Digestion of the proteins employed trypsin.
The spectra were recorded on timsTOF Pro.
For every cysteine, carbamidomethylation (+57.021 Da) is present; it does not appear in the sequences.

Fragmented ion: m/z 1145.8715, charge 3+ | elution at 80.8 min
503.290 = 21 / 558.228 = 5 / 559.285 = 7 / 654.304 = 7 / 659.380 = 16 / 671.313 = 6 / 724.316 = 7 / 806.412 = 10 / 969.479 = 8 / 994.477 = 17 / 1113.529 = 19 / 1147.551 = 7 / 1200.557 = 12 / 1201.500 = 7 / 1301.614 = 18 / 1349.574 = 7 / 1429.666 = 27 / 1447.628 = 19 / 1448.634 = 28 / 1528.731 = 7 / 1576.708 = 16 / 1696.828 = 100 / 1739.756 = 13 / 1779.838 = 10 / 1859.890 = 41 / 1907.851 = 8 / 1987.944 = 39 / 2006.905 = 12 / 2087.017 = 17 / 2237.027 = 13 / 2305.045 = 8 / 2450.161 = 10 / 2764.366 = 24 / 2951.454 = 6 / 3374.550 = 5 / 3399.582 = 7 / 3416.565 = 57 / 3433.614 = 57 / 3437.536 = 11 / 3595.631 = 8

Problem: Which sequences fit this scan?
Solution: WNEQGGNSLTDFVQYPAVQTSGSYM[+15.9949]GVSQLR [0.99]

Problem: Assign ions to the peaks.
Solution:
503.290,y4
558.228,b4
659.380,y6
806.412,y7
969.479,y8
994.477,y18 2+
1113.529,y10
1200.557,y11
1301.614,y12
1349.574,b12
1429.666,y13
1448.634,b13
1528.731,y14
1576.708,b14
1696.828,y16
1739.756,b15
1859.890,y17
1907.851,b17
1987.944,y18
2006.905,b18
2087.017,y19
2305.045,b21-H2O
2450.161,y22

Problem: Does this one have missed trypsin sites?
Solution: The peptide contains none.

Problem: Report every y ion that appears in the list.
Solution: y4, y6, y7, y8, y10, y11, y12, y13, y14, y16, y17, y18, y19 and y22.

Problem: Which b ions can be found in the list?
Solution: b4, b12, b13, b14, b15, b17 and b18.

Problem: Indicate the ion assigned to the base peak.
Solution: m/z 1696.828 is assigned as y16, that is, the last 16 residues (PAVQTSGSYMGVSQLR), charge 1+.